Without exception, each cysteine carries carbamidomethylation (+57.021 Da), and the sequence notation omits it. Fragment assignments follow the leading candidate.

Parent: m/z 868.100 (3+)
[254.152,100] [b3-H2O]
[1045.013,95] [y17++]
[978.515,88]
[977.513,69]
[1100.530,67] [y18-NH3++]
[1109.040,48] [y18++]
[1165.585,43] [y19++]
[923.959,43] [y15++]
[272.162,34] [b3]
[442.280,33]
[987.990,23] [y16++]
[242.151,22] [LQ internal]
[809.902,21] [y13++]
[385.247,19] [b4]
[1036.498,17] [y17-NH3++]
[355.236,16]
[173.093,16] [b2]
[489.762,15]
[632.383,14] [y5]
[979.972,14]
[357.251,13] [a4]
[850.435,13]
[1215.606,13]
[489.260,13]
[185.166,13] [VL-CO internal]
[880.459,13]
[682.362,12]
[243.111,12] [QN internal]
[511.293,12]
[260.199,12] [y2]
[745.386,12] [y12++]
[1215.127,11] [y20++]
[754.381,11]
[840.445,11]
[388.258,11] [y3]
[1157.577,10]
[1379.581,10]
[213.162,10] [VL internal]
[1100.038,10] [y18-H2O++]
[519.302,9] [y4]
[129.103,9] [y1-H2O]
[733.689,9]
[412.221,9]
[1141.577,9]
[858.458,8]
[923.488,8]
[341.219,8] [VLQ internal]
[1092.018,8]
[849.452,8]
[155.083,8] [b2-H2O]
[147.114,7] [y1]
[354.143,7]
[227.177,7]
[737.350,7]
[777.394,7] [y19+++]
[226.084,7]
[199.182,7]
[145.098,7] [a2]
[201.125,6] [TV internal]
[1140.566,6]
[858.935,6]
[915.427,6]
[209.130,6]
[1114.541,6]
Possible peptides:
- ATVLQNQLDESQQERNDLMQLK with an M+1 precursor [85%]
Monoisotopic mass: 2600.2864 Da; Bond coverage: 13 of 21; Source protein: Calcium-binding and coiled-coil domain-containing protein 1 (CALCOCO1, Q9P1Z2); Position in protein: 146-167; Organism: Homo sapiens; Precursor neutral mass: 2601.278 Da (M+1 peak); Stretches of unproven order: A1-T2, L8-D9, S11-D17

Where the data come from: This sample is of Homo sapiens origin. The peptides come from proteins digested with trypsin. Method used for fragmentation: HCD.